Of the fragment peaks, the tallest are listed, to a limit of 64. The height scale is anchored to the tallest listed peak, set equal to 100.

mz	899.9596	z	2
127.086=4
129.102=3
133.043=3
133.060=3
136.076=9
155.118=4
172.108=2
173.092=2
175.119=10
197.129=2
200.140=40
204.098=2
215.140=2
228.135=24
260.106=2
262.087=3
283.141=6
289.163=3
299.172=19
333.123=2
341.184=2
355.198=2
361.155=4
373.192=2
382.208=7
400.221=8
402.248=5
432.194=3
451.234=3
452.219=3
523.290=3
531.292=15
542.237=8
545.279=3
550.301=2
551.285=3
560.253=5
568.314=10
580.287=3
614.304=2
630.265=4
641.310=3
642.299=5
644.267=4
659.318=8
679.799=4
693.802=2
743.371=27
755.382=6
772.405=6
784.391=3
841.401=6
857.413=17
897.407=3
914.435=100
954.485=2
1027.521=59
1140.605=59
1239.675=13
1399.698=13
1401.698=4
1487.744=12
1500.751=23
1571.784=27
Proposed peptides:
1) [Carbamidomethyl]-GIATC[Carbamidomethyl]VLLGNPDEINR (55%)
Observed mass: 1797.905 Da
Assignments: 133.043 -> imm(C(cam)), 173.092 -> internal-AT, 175.119 -> y1, 200.140 -> a2, 228.135 -> b2, 260.106 -> internal-C[Carbamidomethyl]V, 262.087 -> internal-TC[Carbamidomethyl], 289.163 -> y2, 299.172 -> b3, 333.123 -> internal-ATC[Carbamidomethyl], 361.155 -> internal-TC[Carbamidomethyl]V, 373.192 -> internal-C[Carbamidomethyl]VL, 382.208 -> b4-H2O, 400.221 -> b4, 402.248 -> y3, 432.194 -> internal-ATC[Carbamidomethyl]V, 531.292 -> y4, 542.237 -> b5-H2O, 560.253 -> b5, 641.310 -> b6-H2O, 659.318 -> b6, 743.371 -> y6, 772.405 -> b7, 857.413 -> y7, 897.407 -> y8-NH3, 914.435 -> y8, 1027.521 -> y9, 1140.605 -> y10, 1239.675 -> y11, 1399.698 -> y12, 1500.751 -> y13, 1571.784 -> y14

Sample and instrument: The analysed material came from Enterobacter cloacae. Sample details: strain: ATCC 23355; material: cell lysate; extract: streptavidin enrichment of click-labelled proteins. For digestion, trypsin was used. Measurements were performed with Q Exactive Plus as the instrument. The peak lists were processed by MaxQuant, which moves fragments of known charge to their 1+ m/z.